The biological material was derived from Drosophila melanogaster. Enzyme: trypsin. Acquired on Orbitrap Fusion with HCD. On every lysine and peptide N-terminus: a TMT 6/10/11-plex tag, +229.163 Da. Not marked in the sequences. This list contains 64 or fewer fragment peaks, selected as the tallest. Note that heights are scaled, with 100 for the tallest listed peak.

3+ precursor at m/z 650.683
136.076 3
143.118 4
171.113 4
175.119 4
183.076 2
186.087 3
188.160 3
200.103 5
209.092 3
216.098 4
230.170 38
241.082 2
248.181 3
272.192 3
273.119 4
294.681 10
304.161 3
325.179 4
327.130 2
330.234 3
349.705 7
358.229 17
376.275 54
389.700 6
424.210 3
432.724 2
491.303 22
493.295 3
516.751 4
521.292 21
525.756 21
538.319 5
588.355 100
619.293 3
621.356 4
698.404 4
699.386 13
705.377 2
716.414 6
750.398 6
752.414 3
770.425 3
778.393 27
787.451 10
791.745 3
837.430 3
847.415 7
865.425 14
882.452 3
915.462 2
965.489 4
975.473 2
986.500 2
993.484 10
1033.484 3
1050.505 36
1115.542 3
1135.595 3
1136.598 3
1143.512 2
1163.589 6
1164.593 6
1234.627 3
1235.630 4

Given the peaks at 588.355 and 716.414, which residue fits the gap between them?
Observed difference: 128.059. Matching residue: glutamine (Q). Residue mass: 128.059.

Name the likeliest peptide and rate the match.
- QYQESQGLAQPDK	99%

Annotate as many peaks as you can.
- Y immonium, 136.076
- int. GL-CO, 143.118
- int. GL, 171.113
- int. QG, 186.087
- int. AQ, 200.103
- int. SQ, 216.098
- intact tag, 230.170
- int. SQG, 273.119
- y3^2, 294.681
- a1, 330.234
- y4-H2O^2, 349.705
- b1, 358.229
- y1, 376.275
- y2, 491.303
- a2, 493.295
- b2, 521.292
- y3, 588.355
- a3, 621.356
- y4-H2O, 698.404
- y4-NH3, 699.386
- y4, 716.414
- a4, 750.398
- y5-NH3, 770.425
- b4, 778.393
- y5, 787.451
- a5, 837.430
- b5-H2O, 847.415
- b5, 865.425
- a6, 965.489
- b6-H2O, 975.473
- b6, 993.484
- b7-NH3, 1033.484
- b7, 1050.505
- a8, 1135.595
- a8 13C, 1136.598
- b8, 1163.589
- b8 13C, 1164.593
- b9, 1234.627
- b9 13C, 1235.630

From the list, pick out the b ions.
b1, b2, b4, b5, b6, b7, b8 and b9.